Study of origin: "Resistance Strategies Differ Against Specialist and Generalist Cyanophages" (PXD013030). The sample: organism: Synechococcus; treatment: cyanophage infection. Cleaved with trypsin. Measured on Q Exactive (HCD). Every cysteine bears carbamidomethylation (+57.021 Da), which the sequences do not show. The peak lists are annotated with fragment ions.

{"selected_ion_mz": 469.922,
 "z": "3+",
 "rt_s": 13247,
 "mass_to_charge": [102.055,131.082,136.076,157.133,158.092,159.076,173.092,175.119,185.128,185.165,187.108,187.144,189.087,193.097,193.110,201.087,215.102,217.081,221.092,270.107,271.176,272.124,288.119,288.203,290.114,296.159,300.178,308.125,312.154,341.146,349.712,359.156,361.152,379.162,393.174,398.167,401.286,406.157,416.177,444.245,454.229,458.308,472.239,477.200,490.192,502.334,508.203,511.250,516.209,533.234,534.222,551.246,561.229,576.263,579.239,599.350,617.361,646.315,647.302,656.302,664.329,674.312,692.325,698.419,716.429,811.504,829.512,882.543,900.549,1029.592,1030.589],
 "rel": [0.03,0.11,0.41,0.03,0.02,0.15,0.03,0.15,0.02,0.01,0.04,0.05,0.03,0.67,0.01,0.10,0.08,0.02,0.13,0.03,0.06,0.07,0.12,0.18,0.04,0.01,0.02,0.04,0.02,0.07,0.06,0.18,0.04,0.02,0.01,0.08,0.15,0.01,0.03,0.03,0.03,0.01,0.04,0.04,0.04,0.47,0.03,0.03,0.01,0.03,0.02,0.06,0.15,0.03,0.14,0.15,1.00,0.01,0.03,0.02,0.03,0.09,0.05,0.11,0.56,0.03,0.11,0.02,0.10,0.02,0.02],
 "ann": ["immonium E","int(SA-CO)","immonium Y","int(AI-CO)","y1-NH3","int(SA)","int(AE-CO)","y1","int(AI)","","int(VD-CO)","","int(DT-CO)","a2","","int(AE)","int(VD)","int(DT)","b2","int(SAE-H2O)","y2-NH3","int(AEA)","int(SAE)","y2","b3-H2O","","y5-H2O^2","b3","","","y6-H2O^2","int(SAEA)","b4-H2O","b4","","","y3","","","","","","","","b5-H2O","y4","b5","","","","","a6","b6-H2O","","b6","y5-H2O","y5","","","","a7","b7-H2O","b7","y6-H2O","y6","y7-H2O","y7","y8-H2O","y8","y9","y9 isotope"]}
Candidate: GYSAEAIVDTILR
Certainty: 0.99
Precursor neutral mass: 1406.744 Da | Order not fixed by the main ion series: G1-Y2